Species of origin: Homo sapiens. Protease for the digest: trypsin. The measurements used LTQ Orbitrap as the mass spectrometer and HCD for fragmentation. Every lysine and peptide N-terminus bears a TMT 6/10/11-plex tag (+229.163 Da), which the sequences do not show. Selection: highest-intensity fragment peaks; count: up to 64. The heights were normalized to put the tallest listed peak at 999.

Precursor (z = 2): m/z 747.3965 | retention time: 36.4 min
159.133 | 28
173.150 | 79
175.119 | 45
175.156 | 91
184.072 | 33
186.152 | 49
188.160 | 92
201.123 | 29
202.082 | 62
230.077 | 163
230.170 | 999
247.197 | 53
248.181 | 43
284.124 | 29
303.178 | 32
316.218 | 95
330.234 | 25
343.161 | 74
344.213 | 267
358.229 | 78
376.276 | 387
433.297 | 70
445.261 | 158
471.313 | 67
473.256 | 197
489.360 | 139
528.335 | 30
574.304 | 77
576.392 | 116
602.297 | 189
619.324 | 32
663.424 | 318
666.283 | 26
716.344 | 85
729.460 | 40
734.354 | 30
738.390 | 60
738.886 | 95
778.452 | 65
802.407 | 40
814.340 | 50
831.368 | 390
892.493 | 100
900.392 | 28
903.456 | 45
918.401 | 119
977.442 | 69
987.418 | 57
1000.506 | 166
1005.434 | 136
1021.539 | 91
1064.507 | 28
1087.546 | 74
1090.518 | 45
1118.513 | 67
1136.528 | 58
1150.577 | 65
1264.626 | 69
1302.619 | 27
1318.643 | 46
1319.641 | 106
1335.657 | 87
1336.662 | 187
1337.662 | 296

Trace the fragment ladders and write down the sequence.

The neutral mass calculated from the precursor m/z 747.3965 and charge 2+ is 1492.778 Da.

y series, C-terminal residue first, counted from water plus a proton (19.018):
y1 376.276: +357.258 = K(+229.16)
y2 489.360: +113.084 = L/I
y3 576.392: +87.032 = S
y4 663.424: +87.032 = S
y5 778.452: +115.028 = D
y6 892.493: +114.041 = N
y7 1021.539: +129.046 = E
y8 1150.577: +129.038 = E
MH+ minus the last y ion: 343.21 = N with the terminal +229.16

Starting from a proton (1.007), the b series reads from the N-terminus:
b1 344.213: +343.206 = N with the terminal +229.16
b2 473.256: +129.043 = E
b3 602.297: +129.041 = E
b4 716.344: +114.047 = N
b5 831.368: +115.024 = D
b6 918.401: +87.033 = S
b7 1005.434: +87.033 = S
b8 1118.513: +113.079 = L/I
From the last b ion up to MH+ less water: 357.26 = K(+229.16)

The spectrum matches NEENDSSLK, whose calculated mass is 1492.777 Da. The ladders do not distinguish L from I.

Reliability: 0.99
Peak assignments: int(SL) = 201.12, int(ND-CO) = 202.08, int(ND) = 230.08, whole tag = 230.17, a1+ = 316.22, b1+ = 344.21, y1+ = 376.28, a2+ = 445.26, b2+ = 473.26, y2+ = 489.36, a3+ = 574.30, y3+ = 576.39, b3+ = 602.30, y4+ = 663.42, b4+ = 716.34, precursor-H2O++ = 738.39, precursor-NH3++ = 738.89, y5+ = 778.45, b5-NH3+ = 814.34, b5+ = 831.37, y6+ = 892.49, b6-H2O+ = 900.39, b6+ = 918.40, a7+ = 977.44, b7-H2O+ = 987.42, b7+ = 1005.43, y7+ = 1021.54, a8+ = 1090.52, b8+ = 1118.51, y8+ = 1150.58